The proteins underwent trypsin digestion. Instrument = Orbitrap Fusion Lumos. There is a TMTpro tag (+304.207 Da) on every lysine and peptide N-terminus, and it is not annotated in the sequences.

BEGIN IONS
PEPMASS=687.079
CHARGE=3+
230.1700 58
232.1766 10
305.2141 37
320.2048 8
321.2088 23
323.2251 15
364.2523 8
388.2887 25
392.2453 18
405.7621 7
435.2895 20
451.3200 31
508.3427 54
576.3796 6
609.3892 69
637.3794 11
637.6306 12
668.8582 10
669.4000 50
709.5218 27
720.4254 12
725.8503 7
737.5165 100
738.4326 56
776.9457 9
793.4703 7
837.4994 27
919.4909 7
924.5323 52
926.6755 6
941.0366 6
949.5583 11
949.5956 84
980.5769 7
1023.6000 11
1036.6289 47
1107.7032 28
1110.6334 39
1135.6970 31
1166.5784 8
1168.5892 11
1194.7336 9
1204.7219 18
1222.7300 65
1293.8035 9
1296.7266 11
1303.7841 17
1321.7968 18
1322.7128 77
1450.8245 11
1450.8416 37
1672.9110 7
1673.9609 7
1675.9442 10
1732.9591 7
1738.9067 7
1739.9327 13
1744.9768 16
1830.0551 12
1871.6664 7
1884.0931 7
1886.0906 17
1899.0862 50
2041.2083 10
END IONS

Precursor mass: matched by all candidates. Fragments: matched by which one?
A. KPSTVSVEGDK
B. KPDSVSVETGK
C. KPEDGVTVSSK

Option: B; peptide: KPDSVSVETGK. b and y ions matched in the spectrum: 3 for A, 16 for B and 3 for C.

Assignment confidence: confident, 99%
Peak assignments: 305.21 = intact tag, 451.32 = y1, 508.34 = y2, 609.39 = y3, 709.52 = a1, 720.43 = y4-H2O, 737.52 = b1, 738.43 = y4, 837.50 = y5, 924.53 = y6, 949.60 = b3, 1023.60 = y7, 1036.63 = b4, 1107.70 = a5, 1110.63 = y8, 1135.70 = b5, 1194.73 = a6, 1204.72 = b6-H2O, 1222.73 = b6, 1293.80 = a7, 1303.78 = b7-H2O, 1321.80 = b7, 1322.71 = y10, 1450.84 = b8